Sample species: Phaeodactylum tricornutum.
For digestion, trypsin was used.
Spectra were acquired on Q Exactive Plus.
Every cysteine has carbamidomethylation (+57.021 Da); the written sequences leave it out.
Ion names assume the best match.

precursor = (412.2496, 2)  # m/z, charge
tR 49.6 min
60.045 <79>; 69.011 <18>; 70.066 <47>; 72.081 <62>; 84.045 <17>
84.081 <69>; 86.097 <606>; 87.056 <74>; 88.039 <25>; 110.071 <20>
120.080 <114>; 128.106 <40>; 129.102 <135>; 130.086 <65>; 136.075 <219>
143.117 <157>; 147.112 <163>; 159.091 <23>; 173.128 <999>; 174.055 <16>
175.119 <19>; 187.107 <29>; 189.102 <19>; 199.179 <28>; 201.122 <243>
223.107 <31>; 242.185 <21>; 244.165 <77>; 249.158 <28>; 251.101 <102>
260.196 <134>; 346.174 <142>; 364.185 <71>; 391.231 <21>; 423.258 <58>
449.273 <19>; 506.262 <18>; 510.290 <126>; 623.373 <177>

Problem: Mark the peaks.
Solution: 147.112 -> y1, 260.196 -> y2, 423.258 -> y3, 510.290 -> y4, 623.373 -> y5, 201.122 -> b2, 129.102 -> y1-H2O, 130.086 -> y1-NH3, 242.185 -> y2-H2O, 60.045 -> a1, 173.128 -> a2, 223.107 -> internal-SY-CO, 251.101 -> internal-SY, 346.174 -> internal-LSY-H2O, 364.185 -> internal-LSY, 84.081 -> K-NH3 immonium, 86.097 -> L/I immonium, 136.075 -> Y immonium

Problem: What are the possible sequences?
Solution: SLLSYLK
P(correct): 99%

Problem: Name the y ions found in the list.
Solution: y1, y2, y3, y4 and y5.